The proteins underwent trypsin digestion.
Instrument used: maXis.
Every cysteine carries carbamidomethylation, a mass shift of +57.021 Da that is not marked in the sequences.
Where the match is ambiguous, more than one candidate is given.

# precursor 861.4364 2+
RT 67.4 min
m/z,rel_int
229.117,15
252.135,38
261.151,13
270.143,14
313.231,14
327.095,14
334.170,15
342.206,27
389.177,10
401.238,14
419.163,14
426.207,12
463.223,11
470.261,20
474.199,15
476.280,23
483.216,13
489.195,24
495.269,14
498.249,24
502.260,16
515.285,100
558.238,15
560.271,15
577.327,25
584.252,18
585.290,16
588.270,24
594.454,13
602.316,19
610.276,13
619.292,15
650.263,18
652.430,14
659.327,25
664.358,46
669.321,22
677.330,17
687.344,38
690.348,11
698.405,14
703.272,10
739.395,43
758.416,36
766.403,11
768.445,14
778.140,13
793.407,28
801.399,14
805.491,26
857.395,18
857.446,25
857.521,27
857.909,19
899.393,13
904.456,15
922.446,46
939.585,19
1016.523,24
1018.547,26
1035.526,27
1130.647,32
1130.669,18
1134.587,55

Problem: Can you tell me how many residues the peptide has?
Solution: It has 15 residues.

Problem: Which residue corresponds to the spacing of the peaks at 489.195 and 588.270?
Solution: Subtraction gives 99.075, which matches the residue mass of valine (V) (99.068).

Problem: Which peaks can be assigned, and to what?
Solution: 476.28 = y4 | 577.33 = y5 +T | 664.36 = y6 +S | 793.41 = y7 +E | 922.45 = y8 +E | 1035.53 = y9 +L | 1134.59 = y10 +V | 739.40 = y13^2 +PFV | 489.20 = b4 | 588.27 = b5 +V | 669.32 = b6-18 | 560.27 = a5

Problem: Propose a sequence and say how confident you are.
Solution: EDPFVVLEESTSTLR (0.99)

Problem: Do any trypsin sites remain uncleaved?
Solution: Missed sites: 0.

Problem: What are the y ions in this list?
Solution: y4, y5, y6, y7, y8, y9, y10 and y13.